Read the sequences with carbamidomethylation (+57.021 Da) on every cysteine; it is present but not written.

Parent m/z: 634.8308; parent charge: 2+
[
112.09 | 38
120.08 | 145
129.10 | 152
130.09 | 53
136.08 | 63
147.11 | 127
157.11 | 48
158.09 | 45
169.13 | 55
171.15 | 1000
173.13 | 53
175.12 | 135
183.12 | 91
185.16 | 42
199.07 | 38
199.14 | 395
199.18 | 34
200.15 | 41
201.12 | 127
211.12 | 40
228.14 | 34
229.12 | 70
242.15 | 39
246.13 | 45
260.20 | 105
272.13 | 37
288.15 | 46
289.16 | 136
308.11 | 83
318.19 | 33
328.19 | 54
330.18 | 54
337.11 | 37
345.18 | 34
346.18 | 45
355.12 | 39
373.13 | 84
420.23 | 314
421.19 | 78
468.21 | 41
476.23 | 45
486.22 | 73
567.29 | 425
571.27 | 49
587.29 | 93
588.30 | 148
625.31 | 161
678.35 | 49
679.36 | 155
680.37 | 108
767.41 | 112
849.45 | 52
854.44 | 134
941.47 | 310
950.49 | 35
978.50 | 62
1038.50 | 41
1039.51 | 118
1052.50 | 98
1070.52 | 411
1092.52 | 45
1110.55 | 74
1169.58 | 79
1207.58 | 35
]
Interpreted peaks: {"a2": 171.15, "y4": 567.29, "y9": 1070.52, "b2": 199.14, "y3": 420.23, "y8": 941.47, "y1-H2O": 129.10, "imm(F)": 120.08, "y7": 854.44, "internal SI": 201.12, "y1": 147.11, "y6": 767.41, "y5": 680.37, "y2": 260.20, "y9-H2O": 1052.50, "internal FC": 308.11, "y10": 1169.58, "internal IFC": 421.19, "internal VE": 229.12, "b3": 328.19, "internal SI-CO": 173.13, "y1-NH3": 130.09, "b6-H2O": 571.27, "internal SSI": 288.15}
Putative IDs:
  VVESSSIFCLK [99%]
PTMs: only the fixed ones
Theoretical neutral mass: 1267.6482 Da
Precursor error: -0.9 ppm
Intensity explained: 64%
Backbone bonds with an ion: 10 of 10
Protein match: Putative ATP-dependent RNA helicase TDRD12 (TDRD12, Q587J7)
Location: 694-704
Taxon: Homo sapiens
Observed mass: 1267.647 Da
Order taken from the database: none

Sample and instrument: Organism: Homo sapiens. The sample: clinical group: histologically normal; time: adult; material: testis; extract: basic reversed-phase peptide fractionation; method: basic reversed-phase fractionation, LTQ Orbitrap Elite; fraction: 22. Cleaved with trypsin. Dissociation method: HCD.